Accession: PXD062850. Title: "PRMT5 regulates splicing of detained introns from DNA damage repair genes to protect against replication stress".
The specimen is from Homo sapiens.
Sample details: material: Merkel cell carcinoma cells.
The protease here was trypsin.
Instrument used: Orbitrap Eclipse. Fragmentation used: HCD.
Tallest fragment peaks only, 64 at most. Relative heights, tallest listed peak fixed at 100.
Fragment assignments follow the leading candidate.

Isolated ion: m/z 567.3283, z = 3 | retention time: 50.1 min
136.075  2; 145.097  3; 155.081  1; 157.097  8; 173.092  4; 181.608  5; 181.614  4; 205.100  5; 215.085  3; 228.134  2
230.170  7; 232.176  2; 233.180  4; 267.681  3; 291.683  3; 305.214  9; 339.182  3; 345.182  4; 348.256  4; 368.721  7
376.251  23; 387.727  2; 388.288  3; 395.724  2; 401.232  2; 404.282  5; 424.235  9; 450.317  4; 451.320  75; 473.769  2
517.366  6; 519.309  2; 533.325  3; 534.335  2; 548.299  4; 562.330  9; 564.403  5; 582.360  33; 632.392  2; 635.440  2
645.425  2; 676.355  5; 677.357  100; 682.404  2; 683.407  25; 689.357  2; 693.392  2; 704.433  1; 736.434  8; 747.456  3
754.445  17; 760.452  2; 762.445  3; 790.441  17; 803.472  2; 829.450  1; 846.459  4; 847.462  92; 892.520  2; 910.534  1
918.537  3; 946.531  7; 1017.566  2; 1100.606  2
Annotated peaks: 145.10 internal AT-CO | 155.08 internal AT-H2O | 157.10 internal GV | 173.09 internal AT | 228.13 internal GVA | 291.68 y2^2 | 305.21 cleaved tag | 348.26 a1 | 368.72 y4-H2O^2 | 376.25 b1 | 451.32 y1 | 534.34 a2 | 562.33 b2 | 582.36 y2 | 677.36 b3 | 683.41 y3 | 736.43 y4-H2O | 754.45 y4 | 762.45 a4 | 790.44 b4 | 829.45 b5-H2O | 847.46 b5 | 892.52 y6-H2O | 910.53 y6 | 918.54 a6 | 946.53 b6 | 1017.57 b7 | 1100.61 b8-H2O
Likeliest peptide: (+304.21)-AWDIGVATMK(+304.21)
Conf.: high, 99%
Mods: a TMTpro tag on the N-terminus and a TMTpro tag on K10 | Calculated mass: 1698.9624 Da | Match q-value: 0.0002 | From protein: Peptidyl-prolyl cis-trans isomerase FKBP5 (FKBP5, Q13451) | Protein positions: 89-98 | Stretches of unproven order: none